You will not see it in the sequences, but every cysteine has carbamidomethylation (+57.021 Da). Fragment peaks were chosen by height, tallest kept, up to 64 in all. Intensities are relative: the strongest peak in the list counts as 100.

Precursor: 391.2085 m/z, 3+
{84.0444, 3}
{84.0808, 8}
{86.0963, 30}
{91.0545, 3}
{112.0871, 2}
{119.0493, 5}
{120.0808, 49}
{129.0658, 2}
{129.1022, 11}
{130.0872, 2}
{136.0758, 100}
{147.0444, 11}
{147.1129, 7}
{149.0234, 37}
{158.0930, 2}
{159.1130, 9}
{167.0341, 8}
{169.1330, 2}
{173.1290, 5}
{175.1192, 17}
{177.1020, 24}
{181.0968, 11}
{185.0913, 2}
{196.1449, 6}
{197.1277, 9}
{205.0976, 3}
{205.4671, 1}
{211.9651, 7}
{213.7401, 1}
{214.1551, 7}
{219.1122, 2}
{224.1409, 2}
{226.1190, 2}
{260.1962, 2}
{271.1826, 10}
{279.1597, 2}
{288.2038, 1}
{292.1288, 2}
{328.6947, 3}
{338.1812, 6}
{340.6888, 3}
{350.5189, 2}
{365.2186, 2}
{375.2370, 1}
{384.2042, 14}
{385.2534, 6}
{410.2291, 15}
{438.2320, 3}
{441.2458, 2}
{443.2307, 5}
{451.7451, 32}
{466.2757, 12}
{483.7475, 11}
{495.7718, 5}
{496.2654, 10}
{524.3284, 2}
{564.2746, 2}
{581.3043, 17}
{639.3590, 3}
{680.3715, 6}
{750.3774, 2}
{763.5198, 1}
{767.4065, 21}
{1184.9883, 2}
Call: YQISVN(+0.98)KYR
P(correct): 99%
Mods: deamidation on N6; Precursor mass error: +0.3 ppm; Explained intensity: 44%; Bond coverage: 7 of 8; Protein: Fibrinogen beta chain (FGB, P02675); Position in protein: 368-376; Measured neutral mass: 1170.604 Da; Order not shown by the fragments: Y1-Q2
Annotated peaks: 175.1192 = y1; 338.1812 = y2; 466.2757 = y3; 581.3043 = y4; 680.3715 = y5; 340.6888 = y5²⁺; 767.4065 = y6; 384.2042 = y6²⁺; 292.1288 = b2; 158.0930 = y1-NH3; 564.2746 = y4-NH3; 750.3774 = y6-NH3; 495.7718 = y8-H2O²⁺; 496.2654 = y8-NH3²⁺; 84.0444 = imm. Q-NH3; 84.0808 = imm. K-NH3; 86.0963 = imm. L/I; 112.0871 = imm. R-NH3; 136.0758 = imm. Y

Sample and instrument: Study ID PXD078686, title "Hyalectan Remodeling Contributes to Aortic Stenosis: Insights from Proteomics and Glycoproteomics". Species: Homo sapiens. Sample conditions: material: aortic valve leaflet; extract: 4 M guanidine hydrochloride extract (core matrisome), deglycosylated. The peptides come from proteins digested with trypsin. Data were collected with HCD fragmentation on Q Exactive HF.